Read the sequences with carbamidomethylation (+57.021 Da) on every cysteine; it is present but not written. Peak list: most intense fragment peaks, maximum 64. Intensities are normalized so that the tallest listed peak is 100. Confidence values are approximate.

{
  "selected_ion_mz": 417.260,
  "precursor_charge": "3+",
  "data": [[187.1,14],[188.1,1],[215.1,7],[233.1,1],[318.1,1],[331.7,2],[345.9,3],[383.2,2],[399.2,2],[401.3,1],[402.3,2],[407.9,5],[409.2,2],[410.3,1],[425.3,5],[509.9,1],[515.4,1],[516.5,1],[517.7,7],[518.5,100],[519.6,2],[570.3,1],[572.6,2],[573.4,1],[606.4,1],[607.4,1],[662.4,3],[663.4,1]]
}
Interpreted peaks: y_8++ 518.5, a_2 187.1, b_2 215.1, y_7++ 425.3
Suggested sequence: DVWQVIVK[Label:2H(4)]PR[Label:13C(6)] 0.60
Neutral mass: 1248.758 Da

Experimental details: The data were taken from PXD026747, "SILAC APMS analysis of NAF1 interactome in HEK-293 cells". Source organism: Homo sapiens. Digested with trypsin. Instrument: LTQ Orbitrap Elite. Fragment masses are of low resolution, good to about 0.5 m/z.